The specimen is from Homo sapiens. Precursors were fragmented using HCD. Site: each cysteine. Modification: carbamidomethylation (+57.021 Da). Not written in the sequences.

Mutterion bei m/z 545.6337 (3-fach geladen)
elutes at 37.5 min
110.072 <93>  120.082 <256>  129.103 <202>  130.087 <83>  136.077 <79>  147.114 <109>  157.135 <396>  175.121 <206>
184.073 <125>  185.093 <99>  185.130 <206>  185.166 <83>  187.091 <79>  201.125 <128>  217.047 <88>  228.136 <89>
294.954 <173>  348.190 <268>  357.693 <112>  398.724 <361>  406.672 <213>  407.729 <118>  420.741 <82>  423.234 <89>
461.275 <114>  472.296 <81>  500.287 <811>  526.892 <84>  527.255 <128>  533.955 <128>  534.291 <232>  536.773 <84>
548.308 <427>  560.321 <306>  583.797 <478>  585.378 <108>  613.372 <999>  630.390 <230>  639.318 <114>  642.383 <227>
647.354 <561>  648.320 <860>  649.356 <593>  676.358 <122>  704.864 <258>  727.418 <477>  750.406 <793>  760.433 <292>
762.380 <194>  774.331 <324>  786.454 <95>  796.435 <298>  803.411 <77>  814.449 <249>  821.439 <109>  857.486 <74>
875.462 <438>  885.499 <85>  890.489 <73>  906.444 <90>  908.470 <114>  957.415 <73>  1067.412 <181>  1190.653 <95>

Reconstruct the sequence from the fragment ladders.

Precursor at m/z 545.6337 and 3+, hence neutral mass 1633.879 Da.

y series from the C-terminal end, starting value H2O + H+ (19.018):
y1 147.114: +128.096 = K
y3 348.190: +201.076 = maybe N + S; order not shown
y4 461.275: +113.085 = L/I
y5 548.308: +87.033 = S
y6 649.356: +101.048 = T
y7 750.406: +101.050 = T
y8 821.439: +71.033 = A
y9 908.470: +87.031 = S
What remains between the final y ion and the whole peptide (MH+)? 726.42 = an unread stretch

Reading the b ions from the N-terminus, with a proton (1.007) as the start:
b(n) 500.287: +499.280 = an unread stretch
b(n) 613.372: +113.085 = L/I
b(n) 727.418: +114.046 = N
b(n) 814.449: +87.031 = S

Reading, N- to C-terminus: <gap 499.280>LNSATTSL<gap 201.076>K (unresolved stretches are given as masses). L stands for leucine or isoleucine, which have the same mass.

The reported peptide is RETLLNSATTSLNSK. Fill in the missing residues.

499.280 Da is RETL, whose residues add up to 499.275.
201.076 Da is NS, whose residues add up to 201.075.
The peptide's calculated mass is 1633.864 Da.

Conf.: firm
Ion assignments: y1 +K 147.11 | y3 +NS 348.19 | y4 +L 461.28 | y5 +S 548.31 | y6 +T 649.36 | y7 +T 750.41 | y8 +A 821.44 | y9 +S 908.47 | b4 500.29 | b5 +L 613.37 | b6 +N 727.42 | b7 +S 814.45 | b7^2 407.73 | y1-H2O 129.10 | y1-NH3 130.09 | b7-H2O 796.44 | b7-H2O^2 398.72 | a5 585.38 | a7 786.45 | internal-SL 201.13 | internal-LN 228.14